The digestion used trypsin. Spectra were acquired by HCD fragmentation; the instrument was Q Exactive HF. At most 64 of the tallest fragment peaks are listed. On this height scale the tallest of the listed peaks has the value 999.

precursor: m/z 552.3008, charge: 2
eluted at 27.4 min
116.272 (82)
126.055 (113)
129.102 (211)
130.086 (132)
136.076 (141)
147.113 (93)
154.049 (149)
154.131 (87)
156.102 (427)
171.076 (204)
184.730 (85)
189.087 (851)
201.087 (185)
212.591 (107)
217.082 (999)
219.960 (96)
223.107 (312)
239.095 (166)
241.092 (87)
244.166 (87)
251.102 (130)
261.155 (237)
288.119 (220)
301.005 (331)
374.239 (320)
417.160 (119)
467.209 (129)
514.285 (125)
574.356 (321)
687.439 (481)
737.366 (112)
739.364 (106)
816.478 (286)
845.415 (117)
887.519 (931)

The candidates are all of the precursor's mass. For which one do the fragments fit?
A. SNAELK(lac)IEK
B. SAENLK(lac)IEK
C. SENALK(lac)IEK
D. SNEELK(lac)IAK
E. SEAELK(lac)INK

Answer E: SEAELK(lac)INK. Per candidate, the matched b and y ions number 1 for A, 3 for B, 3 for C, 1 for D and 10 for E.

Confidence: probable
What each peak is:
y1	147.113
y2	261.155
y3	374.239
y4	574.356
y5	687.439
y6	816.478
y7	887.519
b2	217.082
b3	288.119
b4	417.160
y1-H2O	129.102
y1-NH3	130.086
a2	189.087
int(EA)	201.087
int(AELK(lac))	514.285